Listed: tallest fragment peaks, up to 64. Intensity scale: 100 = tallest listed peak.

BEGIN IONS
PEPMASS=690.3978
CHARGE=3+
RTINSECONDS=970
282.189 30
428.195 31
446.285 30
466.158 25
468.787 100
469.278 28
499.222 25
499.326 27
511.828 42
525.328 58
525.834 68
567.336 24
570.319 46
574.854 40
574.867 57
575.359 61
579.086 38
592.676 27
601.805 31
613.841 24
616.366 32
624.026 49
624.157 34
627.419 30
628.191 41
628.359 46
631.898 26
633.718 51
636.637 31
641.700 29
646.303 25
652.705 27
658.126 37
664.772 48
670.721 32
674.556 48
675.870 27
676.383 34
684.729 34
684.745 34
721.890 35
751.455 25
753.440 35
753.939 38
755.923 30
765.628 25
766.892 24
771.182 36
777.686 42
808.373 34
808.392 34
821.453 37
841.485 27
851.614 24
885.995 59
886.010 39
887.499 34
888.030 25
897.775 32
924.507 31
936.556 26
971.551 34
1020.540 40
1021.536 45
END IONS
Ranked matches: {"LSVKAKTAHIVLEDGTKMK": 0.90}
Modified residues: none
Theoretical neutral mass: 2068.1714 Da
Error: +0.1 ppm
Matched intensity: 30%
Bonds covered: 9 of 18
Protein's organism: Mus musculus
Order not fixed by the main ion series: S2-K4, T7-H9, E13-D14, G15-K19
Annotated peaks: b9^2 = 468.787; b5 = 499.326; b10^2 = 525.328; b10^2 iso1 = 525.834; b11^2 = 574.867; b6 = 627.419; y18^3 = 652.705; p-NH3^3 = 684.729; y13^2 = 721.890; b14^2 = 753.440; b14^2 iso1 = 753.939; y7 = 808.392; y15^2 = 821.453; b9 = 936.556; y9 = 1020.540; y9 iso1 = 1021.536

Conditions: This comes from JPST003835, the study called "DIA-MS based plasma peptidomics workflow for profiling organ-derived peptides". The specimen is from Mus musculus. Sample details: material: liver; extract: endogenous peptide extract. Proteolytic digestion was not part of the sample preparation. The mass spectrometer was timsTOF HT.